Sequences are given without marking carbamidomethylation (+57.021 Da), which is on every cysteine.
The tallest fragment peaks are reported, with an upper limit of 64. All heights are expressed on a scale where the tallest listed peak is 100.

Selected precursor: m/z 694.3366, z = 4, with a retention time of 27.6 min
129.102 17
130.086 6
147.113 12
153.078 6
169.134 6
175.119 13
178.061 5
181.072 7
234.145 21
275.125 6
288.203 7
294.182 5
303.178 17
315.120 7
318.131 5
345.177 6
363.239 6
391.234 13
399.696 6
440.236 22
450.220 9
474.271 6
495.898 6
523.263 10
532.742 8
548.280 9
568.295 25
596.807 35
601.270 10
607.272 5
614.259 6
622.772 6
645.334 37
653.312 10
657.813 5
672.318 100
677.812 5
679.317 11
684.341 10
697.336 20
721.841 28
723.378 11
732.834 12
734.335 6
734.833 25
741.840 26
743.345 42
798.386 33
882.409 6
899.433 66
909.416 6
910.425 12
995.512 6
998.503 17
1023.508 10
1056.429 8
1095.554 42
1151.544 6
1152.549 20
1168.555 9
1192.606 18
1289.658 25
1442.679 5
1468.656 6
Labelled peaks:
- y1, 175.12
- y3, 303.18
- y4, 440.24
- y5, 568.30
- y6, 697.34
- y7, 798.39
- y7++, 399.70
- y8, 899.43
- y8++, 450.22
- y9, 998.50
- y10, 1095.55
- y10++, 548.28
- y11, 1192.61
- y11++, 596.81
- y12, 1289.66
- y12++, 645.33
- b1, 181.07
- b2, 318.13
- b12++, 622.77
- b13++, 679.32
- b14++, 743.35
- b14+++, 495.90
- y8-NH3, 882.41
- b14-NH3, 1468.66
- b14-H2O++, 734.34
- b14-NH3++, 734.83
- a1, 153.08
- int(PPV), 294.18
- int(SLSG), 345.18
- int(PPPV), 391.23
Best candidate: [Carbamyl]-HHSDGSVSLSGHLQPPPVTTEQHGAR (99%)
Modifications: carbamylation on the N-terminus
Formula: C116H180N40O40
Calculated monoisotopic mass: 2773.3281 Da
Matched intensity: 56%
Protein: Tapasin (TAPBP, O15533)
Species: Homo sapiens

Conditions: Sample from Homo sapiens. Sample conditions: clinical group: histologically normal; time: adult; material: natural killer cells; extract: basic reversed-phase peptide fractionation; method: basic reversed-phase fractionation, LTQ Orbitrap Elite; fraction: 13. Digestion protease: trypsin. These are HCD spectra.